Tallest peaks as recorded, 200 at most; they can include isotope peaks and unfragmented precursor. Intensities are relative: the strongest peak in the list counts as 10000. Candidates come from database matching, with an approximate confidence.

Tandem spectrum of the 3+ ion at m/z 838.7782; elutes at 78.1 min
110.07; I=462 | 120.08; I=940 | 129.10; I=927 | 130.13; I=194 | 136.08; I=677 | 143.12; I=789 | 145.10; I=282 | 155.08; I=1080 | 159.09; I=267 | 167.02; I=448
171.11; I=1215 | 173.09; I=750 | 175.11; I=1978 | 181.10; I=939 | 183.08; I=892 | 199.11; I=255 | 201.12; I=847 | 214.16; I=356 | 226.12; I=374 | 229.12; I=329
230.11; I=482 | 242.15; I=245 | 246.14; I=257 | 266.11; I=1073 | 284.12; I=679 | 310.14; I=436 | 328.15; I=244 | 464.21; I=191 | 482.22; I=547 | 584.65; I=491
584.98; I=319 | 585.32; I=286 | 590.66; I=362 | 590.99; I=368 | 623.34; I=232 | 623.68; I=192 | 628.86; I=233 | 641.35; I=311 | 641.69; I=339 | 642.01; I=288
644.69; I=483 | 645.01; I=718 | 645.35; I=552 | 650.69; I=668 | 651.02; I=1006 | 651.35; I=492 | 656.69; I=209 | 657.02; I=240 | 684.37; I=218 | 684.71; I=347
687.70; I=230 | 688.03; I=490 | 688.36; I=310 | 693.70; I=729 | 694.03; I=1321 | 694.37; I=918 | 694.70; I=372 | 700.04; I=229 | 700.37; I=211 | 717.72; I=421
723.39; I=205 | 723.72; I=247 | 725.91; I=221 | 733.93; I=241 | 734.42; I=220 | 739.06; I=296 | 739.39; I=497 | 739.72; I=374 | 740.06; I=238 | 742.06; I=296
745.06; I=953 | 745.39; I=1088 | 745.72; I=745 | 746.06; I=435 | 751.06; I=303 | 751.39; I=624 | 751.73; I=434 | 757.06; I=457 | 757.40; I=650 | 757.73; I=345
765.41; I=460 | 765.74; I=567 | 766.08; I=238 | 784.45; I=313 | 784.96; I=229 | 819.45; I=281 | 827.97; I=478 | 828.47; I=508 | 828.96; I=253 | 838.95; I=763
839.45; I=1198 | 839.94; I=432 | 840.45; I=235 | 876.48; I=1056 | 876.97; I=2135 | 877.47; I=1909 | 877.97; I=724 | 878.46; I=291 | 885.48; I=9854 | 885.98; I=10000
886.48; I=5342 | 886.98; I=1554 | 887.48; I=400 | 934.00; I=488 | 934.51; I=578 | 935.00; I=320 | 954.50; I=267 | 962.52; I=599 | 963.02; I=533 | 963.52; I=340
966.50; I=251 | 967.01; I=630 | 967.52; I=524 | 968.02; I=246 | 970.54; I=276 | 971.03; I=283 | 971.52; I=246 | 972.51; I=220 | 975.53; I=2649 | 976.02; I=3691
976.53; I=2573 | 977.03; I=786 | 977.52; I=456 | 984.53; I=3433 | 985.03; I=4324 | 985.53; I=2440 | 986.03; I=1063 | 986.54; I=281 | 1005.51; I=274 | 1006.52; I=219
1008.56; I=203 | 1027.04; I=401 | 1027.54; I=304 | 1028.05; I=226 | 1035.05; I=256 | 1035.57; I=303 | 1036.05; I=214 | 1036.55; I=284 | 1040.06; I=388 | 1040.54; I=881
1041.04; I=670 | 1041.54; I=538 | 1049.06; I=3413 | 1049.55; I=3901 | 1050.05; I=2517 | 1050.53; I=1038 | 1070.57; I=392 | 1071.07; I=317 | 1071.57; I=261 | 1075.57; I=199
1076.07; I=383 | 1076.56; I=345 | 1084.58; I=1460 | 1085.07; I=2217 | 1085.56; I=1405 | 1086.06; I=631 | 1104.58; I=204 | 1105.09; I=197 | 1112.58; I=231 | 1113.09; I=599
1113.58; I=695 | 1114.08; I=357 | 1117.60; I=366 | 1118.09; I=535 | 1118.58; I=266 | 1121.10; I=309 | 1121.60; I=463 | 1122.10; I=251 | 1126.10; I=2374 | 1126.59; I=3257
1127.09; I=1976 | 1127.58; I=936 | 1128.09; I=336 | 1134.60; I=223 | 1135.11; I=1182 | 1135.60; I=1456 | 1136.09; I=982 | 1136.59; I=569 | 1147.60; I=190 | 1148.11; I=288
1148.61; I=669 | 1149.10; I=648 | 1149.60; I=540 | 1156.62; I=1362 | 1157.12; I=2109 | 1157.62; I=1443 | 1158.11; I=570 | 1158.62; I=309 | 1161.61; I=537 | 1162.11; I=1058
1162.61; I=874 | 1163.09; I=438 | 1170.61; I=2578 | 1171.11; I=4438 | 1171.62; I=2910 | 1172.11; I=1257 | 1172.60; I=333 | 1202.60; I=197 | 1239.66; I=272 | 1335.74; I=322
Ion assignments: 175.11 = y2 +VG, 246.14 = y3 +A, 242.15 = b2 +QL, 628.86 = b10++, 733.93 = b12++ +PI, 784.45 = b13++ +T, 827.97 = b14++ +S, 885.48 = b15++ +D, 934.00 = b16++ +P, 984.53 = b17++ +T, 1049.06 = b18++ +E, 1084.58 = b19++ +A, 1135.11 = b20++ +T, 1170.61 = b21++ +A, 1335.74 = b11-H2O, 819.45 = b14-NH3++, 876.48 = b15-H2O++, 876.97 = b15-NH3++, 975.53 = b17-H2O++, 976.02 = b17-NH3++, 1040.54 = b18-NH3++, 1075.57 = b19-H2O++, 1076.07 = b19-NH3++, 1126.10 = b20-H2O++, 1161.61 = b21-H2O++, 1162.11 = b21-NH3++, 214.16 = a2, 143.12 = internal AV-CO, 145.10 = internal AT-CO, 155.08 = internal AT-H2O, 171.11 = internal AV, 173.09 = internal AT, 181.10 = internal PT-H2O, 199.11 = internal PT, 310.14 = internal PTE-H2O, 328.15 = internal PTE, 120.08 = immonium F, 734.42 = b12++ isotope, 784.96 = b13++ isotope, 828.47 = b14++ isotope, 828.96 = b14++ 2nd isotope, 877.47 = b15-NH3++ isotope, 877.97 = b15-NH3++ 2nd isotope, 878.46 = b15-NH3++ 3rd isotope, 885.98 = b15++ isotope, 886.48 = b15++ 2nd isotope, 886.98 = b15++ 3rd isotope, 934.51 = b16++ isotope, 976.53 = b17-NH3++ isotope, 977.03 = b17-NH3++ 2nd isotope, 977.52 = b17-NH3++ 3rd isotope, 985.03 = b17++ isotope, 985.53 = b17++ 2nd isotope, 986.03 = b17++ 3rd isotope, 1041.04 = b18-NH3++ isotope, 1041.54 = b18-NH3++ 2nd isotope, 1049.55 = b18++ isotope, 1050.05 = b18++ 2nd isotope, 1126.59 = b20-H2O++ isotope, 1127.09 = b20-H2O++ 2nd isotope, 1127.58 = b20-H2O++ 3rd isotope, 1162.61 = b21-NH3++ isotope, 1171.11 = b21++ isotope, 1171.62 = b21++ 2nd isotope, 1172.11 = b21++ 3rd isotope
ID: QLFEELRRLAPITSDPTEATAVG
ID confidence: 0.99
Chemical formula: C110H180N30O37
Calculated mass: 2513.3126 Da
Share of listed intensity explained: 61%
Bonds covered: 12 of 22
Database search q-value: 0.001
Taxon: Homo sapiens
Observed mass: 2513.313 Da

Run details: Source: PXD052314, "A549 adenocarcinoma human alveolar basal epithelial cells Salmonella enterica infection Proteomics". Organisms in this study: Escherichia coli and Homo sapiens. Recorded for this sample: strain: A549; material: cells. No digest: the peptides were measured without adding a protease. Which instrument and fragmentation? Orbitrap Exploris 480 and HCD.